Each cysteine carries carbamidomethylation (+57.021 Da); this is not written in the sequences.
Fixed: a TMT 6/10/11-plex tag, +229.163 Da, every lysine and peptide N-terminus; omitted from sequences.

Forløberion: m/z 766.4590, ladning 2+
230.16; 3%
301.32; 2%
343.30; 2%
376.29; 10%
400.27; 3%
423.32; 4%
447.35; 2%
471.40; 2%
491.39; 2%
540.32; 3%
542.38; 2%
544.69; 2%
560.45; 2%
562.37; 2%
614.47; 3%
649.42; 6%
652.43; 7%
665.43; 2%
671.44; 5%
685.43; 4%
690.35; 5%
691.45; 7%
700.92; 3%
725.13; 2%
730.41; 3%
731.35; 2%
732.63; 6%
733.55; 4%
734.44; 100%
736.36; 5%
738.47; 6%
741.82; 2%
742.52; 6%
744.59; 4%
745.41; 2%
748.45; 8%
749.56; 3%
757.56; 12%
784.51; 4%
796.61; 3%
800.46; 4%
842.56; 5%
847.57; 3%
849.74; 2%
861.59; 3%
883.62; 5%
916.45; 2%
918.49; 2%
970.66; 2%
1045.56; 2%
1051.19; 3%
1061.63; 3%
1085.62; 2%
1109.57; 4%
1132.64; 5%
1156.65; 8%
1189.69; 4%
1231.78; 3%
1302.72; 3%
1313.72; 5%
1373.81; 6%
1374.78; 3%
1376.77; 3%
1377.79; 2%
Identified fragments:
y1 +K	376.29
y2 +D	491.39
y3 +A	562.37
y4 +S	649.42
y5 +V	748.45
y6 +L	861.59
y8 +AE	1061.63
y9 +A	1132.64
y10 +V	1231.78
b1 +A	301.32
b2 +V	400.27
b3 +A	471.40
b4 +A	542.38
b5 +E	671.44
b6 +L	784.51
b7 +V	883.62
b8 +S	970.66
b10 +AD	1156.65
y5-H2O	730.41
precursor-H2O++	757.56
y5 iso1	749.56
Hits:
1. AVAAELVSADK (prob. 0.99)
Chemical formula: C62[13C]8H120N14[15N]2O21 | Calculated mass: 1530.9023 Da | From protein: Nuclear autoantigenic sperm protein (NASP, P49321) | Protein's organism: Homo sapiens | Termini: one end was not made by the enzyme | Stretches of unproven order: none

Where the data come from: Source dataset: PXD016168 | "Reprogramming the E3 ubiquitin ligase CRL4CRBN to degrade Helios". The analysed material came from Homo sapiens. Sample details: run type: fraction series; strain: Jurkat; material: cells; health: T-cell acute lymphoblastic leukemia cell line; time: 4 hours; tmt channels: vehicle (DMSO) x3, ALV1 1 µM, ALV2 1 µM; fraction: 8. Digest: trypsin. Instrument: Orbitrap Fusion Lumos; fragmentation: CID. Fragment tolerance: 0.5 m/z.